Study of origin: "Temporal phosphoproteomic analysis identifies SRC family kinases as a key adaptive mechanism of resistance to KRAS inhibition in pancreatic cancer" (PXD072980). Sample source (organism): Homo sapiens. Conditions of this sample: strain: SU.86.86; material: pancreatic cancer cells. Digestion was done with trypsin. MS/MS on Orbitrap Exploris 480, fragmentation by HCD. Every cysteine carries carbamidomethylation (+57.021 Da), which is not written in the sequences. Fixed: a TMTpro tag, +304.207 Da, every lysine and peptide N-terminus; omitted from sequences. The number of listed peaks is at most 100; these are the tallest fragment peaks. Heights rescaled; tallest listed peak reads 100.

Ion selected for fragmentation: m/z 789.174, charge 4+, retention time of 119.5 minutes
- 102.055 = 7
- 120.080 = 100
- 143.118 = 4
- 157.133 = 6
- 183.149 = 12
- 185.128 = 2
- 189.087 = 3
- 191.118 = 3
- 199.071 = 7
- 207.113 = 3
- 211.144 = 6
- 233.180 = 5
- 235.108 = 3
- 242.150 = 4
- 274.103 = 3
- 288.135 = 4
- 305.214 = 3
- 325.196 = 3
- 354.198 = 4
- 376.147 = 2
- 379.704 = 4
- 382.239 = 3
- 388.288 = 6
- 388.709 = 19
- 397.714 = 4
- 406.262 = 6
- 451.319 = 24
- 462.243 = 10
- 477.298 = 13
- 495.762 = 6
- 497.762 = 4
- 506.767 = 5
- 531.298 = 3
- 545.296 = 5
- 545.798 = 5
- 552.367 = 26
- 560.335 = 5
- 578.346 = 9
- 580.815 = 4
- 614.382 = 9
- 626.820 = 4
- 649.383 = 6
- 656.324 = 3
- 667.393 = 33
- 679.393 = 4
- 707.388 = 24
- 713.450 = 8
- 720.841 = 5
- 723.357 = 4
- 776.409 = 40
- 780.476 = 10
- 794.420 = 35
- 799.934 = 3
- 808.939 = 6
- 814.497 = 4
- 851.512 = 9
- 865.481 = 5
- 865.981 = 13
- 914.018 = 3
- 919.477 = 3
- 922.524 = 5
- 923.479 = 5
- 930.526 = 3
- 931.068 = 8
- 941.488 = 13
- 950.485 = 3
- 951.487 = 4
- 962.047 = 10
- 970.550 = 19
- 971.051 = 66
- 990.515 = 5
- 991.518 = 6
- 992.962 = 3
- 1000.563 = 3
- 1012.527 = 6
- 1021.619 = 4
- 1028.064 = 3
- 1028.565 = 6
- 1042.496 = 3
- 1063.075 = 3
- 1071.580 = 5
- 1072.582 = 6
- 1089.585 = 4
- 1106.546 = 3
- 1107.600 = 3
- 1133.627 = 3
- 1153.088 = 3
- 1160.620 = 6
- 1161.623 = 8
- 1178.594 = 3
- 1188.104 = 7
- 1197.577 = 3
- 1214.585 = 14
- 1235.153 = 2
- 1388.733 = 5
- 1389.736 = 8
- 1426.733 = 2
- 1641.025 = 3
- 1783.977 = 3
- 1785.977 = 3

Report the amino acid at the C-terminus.
K, that is, lysine.

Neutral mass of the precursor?
3152.667 Da. Working: subtract the proton mass 1.00728 from the m/z, then multiply by 4.

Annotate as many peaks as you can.
imm E = 102.055; imm F = 120.080; internal AL-CO = 157.133; internal PI-CO = 183.149; internal AL = 185.128; internal SF-CO = 207.113; internal PI = 211.144; internal SF = 235.108; internal AVA = 242.150; internal ASD = 274.103; tag ion = 305.214; y_3-H2O++ = 325.196; b_1 = 406.262; y_1 = 451.319; b_2 = 477.298; y_2 = 552.367; b_3-H2O = 560.335; b_3 = 578.346; y_3-H2O = 649.383; y_3 = 667.393; a_4 = 679.393; b_4 = 707.388; internal PILY[Phospho]R = 723.357; b_5-H2O = 776.409; y_4 = 780.476; b_5 = 794.420; y_11-H2O++ = 799.934; y_11++ = 808.939; y_5 = 851.512; y_12++ = 865.481; b_6-H2O = 923.479; b_6 = 941.488; y_14++ = 970.550; b_7 = 1012.527; y_7 = 1021.619; y_15++ = 1028.064; y_15++ iso1 = 1028.565; y_16++ = 1071.580; b_19-H2O++ = 1178.594; b_9 = 1214.585

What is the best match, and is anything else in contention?
TATESFASDPILY[Phospho]RPVAVALDTK - almost certain

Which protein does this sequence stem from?
Pyruvate kinase PKM (PKM, P14618), residues 93 to 115.